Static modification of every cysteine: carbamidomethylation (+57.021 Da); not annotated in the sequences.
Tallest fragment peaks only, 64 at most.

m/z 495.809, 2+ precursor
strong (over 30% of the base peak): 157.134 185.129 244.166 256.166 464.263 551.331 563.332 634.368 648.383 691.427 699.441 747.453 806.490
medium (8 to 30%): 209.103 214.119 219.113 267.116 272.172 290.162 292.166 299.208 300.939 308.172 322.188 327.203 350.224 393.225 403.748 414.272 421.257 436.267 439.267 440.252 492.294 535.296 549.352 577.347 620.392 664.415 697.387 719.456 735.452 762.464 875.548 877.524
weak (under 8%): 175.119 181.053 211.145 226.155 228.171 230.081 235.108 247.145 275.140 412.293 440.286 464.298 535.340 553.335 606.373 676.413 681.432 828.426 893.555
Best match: LAAAIHAVKP
Confidence: confident
Lower-ranked matches: none in contention
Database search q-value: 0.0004; Order not shown by the fragments: none
Ions assigned: a2 157.134; b2 185.129; internal HA 209.103; internal AAA 214.119; y2-H2O 226.155; a3 228.171; y2 244.166; b3 256.166; a4 299.208; internal HAV 308.172; internal AIH 322.188; b4 327.203; internal AAIH 393.225; y8^2 403.748; a5 412.293; y4 414.272; internal IHAV 421.257; internal HAVK 436.267; y9^2 439.267; b5 440.286; a6 549.352; y5 551.331; b6 577.347; a7 620.392; b7 648.383; y6 664.415; a8 719.456; y7 735.452; b8 747.453; y8 806.490; b9 875.548; y9 877.524

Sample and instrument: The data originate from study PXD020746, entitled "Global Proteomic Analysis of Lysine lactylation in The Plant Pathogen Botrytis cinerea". Recorded for this sample: organism: Botrytis cinerea; strain: B05.10; material: mycelium; genotype: wild type; medium: YEPD; extract: anti-lactyllysine enriched tryptic peptides. The digest was prepared with trypsin. How were the spectra acquired? On Q Exactive HF, using HCD.